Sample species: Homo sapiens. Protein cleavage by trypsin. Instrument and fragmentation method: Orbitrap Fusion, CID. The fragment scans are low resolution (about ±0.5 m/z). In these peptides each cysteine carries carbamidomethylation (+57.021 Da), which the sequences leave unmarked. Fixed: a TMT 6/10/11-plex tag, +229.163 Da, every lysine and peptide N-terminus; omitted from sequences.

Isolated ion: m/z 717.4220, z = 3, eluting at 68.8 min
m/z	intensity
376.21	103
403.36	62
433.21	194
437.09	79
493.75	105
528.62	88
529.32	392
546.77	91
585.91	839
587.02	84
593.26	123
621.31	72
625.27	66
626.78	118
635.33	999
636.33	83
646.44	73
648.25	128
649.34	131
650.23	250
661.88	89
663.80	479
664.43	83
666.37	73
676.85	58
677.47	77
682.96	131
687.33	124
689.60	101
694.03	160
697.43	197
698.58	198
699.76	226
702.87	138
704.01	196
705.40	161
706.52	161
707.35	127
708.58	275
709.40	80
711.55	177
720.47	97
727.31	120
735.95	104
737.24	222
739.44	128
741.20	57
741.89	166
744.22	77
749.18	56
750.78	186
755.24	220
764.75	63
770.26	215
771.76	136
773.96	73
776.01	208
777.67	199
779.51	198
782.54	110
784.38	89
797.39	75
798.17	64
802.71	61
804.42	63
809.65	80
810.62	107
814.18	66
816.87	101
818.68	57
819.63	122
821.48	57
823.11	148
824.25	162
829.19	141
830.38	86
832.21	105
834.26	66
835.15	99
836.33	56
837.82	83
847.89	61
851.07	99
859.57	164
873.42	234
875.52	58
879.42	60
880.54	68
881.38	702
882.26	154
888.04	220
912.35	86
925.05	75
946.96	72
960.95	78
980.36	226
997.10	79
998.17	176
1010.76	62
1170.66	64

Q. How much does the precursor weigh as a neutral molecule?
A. Neutral mass = 3 × (m/z − 1.00728) = 2149.244 Da.

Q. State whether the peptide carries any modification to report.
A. No.

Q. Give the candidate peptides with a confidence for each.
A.
- KGQTLALVGSSGCGK [99%]

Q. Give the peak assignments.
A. y(1) 376.21; y(2) 433.21; b(5)^2 493.75; b(6)^2 529.32; b(7)^2 585.91; y(3) 593.26; b(8)^2 635.33; y(4) 650.23; b(9)^2 663.80; y(5) 737.24; b(11)^2 750.78; b(12)^2 779.51; y(14)^2 782.54; y(6) 824.25; b(13)^2 859.57; b(4) 873.42; y(7) 881.38; y(7) isotope 882.26; b(14)^2 888.04; y(8) 980.36; b(7) 1170.66

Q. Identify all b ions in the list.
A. b4, b5, b6, b7, b8, b9, b11, b12, b13 and b14.

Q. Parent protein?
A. Phosphatidylcholine translocator ABCB4 (ABCB4, P21439), residues 1061 to 1075 (other genes whose proteins hold it: 1).